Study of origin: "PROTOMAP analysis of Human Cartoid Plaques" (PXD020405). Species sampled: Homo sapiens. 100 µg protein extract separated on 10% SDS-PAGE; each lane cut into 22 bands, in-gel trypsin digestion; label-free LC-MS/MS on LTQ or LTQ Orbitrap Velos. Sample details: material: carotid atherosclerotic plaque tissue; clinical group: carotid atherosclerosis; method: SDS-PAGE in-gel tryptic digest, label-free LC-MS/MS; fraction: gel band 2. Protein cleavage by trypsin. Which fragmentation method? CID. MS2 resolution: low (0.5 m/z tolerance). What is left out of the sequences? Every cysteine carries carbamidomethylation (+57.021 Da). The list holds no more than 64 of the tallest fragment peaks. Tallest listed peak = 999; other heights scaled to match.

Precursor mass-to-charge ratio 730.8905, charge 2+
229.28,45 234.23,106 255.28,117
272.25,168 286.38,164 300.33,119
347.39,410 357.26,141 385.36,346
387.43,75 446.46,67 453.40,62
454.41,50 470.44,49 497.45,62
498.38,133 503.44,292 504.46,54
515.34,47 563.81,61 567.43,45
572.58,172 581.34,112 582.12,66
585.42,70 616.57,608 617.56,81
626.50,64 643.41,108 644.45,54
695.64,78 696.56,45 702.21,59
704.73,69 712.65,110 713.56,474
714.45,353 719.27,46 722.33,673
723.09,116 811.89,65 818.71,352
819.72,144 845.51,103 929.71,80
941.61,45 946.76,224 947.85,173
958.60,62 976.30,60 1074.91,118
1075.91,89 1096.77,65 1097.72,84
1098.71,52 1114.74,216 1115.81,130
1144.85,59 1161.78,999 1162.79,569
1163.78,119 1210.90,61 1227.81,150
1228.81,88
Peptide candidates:
#1 WLSQQSDLGVISK (99%)
Modified residues: none; Elemental formula: C65H105N17O21; Theoretical neutral mass: 1459.7671 Da; Share of listed intensity explained: 75%; Cleavages seen: 9 of 12; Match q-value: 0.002
Fragment ions: 234.23 = y2, 272.25 = a2, 300.33 = b2, 347.39 = y3, 387.43 = b3, 446.46 = y4, 497.45 = b4-H2O, 498.38 = b4-NH3, 503.44 = y5, 504.46 = y5 M+1, 515.34 = b4, 572.58 = y11-H2O²⁺, 616.57 = y6, 617.56 = y6 M+1, 626.50 = b5-NH3, 643.41 = b5, 644.45 = b5 M+1, 713.56 = b6-NH3 or y7-H2O, 722.33 = precursor-H2O²⁺, 818.71 = y8, 819.72 = y8 M+1, 845.51 = b7, 929.71 = y9-NH3, 941.61 = b8-NH3, 946.76 = y9, 947.85 = y9 M+1, 958.60 = b8, 1074.91 = y10, 1075.91 = y10 M+1, 1096.77 = b10-H2O, 1097.72 = b10-NH3, 1098.71 = b10-NH3 M+1, 1114.74 = b10, 1115.81 = b10 M+1, 1161.78 = y11, 1162.79 = y11 M+1, 1210.90 = b11-NH3, 1227.81 = b11, 1228.81 = b11 M+1